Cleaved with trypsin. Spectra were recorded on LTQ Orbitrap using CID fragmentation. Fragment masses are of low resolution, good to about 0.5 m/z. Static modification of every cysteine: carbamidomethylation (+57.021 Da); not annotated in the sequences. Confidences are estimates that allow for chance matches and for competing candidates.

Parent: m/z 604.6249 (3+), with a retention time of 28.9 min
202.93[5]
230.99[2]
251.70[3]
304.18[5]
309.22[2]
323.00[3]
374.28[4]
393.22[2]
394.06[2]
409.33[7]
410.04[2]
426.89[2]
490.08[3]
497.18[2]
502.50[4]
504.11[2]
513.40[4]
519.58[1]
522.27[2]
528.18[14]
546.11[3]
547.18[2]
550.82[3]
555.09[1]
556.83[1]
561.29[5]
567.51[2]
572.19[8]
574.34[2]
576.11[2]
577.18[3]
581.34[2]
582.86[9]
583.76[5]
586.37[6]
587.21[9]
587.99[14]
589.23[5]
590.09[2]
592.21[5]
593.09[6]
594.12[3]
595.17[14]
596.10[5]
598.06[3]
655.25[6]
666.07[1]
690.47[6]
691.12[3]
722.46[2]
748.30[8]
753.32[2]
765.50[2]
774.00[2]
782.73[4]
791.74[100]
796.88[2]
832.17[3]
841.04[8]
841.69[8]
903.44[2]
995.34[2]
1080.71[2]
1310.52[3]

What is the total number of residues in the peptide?
16 residues in total.

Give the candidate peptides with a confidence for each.
- MVSDAAKYEAEDKAQR - 99%

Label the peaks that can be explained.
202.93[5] [n/a]
230.99[2] [b2]
251.70[3] [y4^2]
304.18[5] [n/a]
309.22[2] [y5^2]
323.00[3] [n/a]
374.28[4] [y3]
393.22[2] [n/a]
394.06[2] [n/a]
409.33[7] [y7^2]
410.04[2] [n/a]
426.89[2] [n/a]
490.08[3] [n/a]
497.18[2] [n/a]
502.50[4] [y4]
504.11[2] [n/a]
513.40[4] [n/a]
519.58[1] [n/a]
522.27[2] [n/a]
528.18[14] [y14^3]
546.11[3] [n/a]
547.18[2] [n/a]
550.82[3] [n/a]
555.09[1] [n/a]
556.83[1] [n/a]
561.29[5] [n/a]
567.51[2] [n/a]
572.19[8] [n/a]
574.34[2] [n/a]
576.11[2] [n/a]
577.18[3] [n/a]
581.34[2] [n/a]
582.86[9] [n/a]
583.76[5] [n/a]
586.37[6] [n/a]
587.21[9] [n/a]
587.99[14] [n/a]
589.23[5] [n/a]
590.09[2] [n/a]
592.21[5] [n/a]
593.09[6] [n/a]
594.12[3] [n/a]
595.17[14] [n/a]
596.10[5] [n/a]
598.06[3] [n/a]
655.25[6] [n/a]
666.07[1] [n/a]
690.47[6] [y12^2]
691.12[3] [n/a]
722.46[2] [n/a]
748.30[8] [n/a]
753.32[2] [n/a]
765.50[2] [n/a]
774.00[2] [n/a]
782.73[4] [n/a]
791.74[100] [y14^2]
796.88[2] [n/a]
832.17[3] [n/a]
841.04[8] [y15^2]
841.69[8] [n/a]
903.44[2] [n/a]
995.34[2] [n/a]
1080.71[2] [n/a]
1310.52[3] [b12]

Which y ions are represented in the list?
y3, y4, y5, y7, y12, y14 and y15.

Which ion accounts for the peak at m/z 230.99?
What appears at m/z 230.99 is b2, namely the first 2 residues (MV), charge 1+.

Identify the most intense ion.
m/z 791.74: y14^2, the last 14 residues (SDAAKYEAEDKAQR), charge 2+.